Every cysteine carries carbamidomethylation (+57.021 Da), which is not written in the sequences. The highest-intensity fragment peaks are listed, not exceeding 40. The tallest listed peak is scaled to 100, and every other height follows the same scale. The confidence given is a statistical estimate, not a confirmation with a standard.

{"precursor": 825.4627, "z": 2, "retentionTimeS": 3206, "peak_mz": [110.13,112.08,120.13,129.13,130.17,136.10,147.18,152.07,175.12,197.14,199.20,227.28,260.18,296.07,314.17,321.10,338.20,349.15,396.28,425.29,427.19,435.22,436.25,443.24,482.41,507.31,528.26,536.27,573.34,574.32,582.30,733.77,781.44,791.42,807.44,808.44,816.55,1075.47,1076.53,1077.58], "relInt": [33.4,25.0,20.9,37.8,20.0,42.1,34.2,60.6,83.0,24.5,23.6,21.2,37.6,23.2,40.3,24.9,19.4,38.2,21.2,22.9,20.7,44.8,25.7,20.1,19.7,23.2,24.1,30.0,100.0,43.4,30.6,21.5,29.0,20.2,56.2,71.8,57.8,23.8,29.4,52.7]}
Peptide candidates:
- KGHIAGATN[Deamidated]LLPSEIK - possible
Precursor neutral mass: 1648.911 Da
Fragment matches: imm. H at 110.13; y(1)-H2O at 129.13; y(1) at 147.18; y(2) at 260.18; b(4) at 436.25; b(5) at 507.31; a(6) at 536.27; y(5) at 573.34; y(5) 13C at 574.32; y(7)-H2O at 781.44; p-H2O²⁺ at 816.55; b(11) at 1077.58

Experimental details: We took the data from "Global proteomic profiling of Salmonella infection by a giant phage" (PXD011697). Sampled organism(s): Salmonella phage SPN3US. The sample: material: cells; medium: M9CA medium with glucose. Digestion enzyme: trypsin. Source instrument: Orbitrap Fusion Lumos. Fragment masses are of low resolution, good to about 0.5 m/z.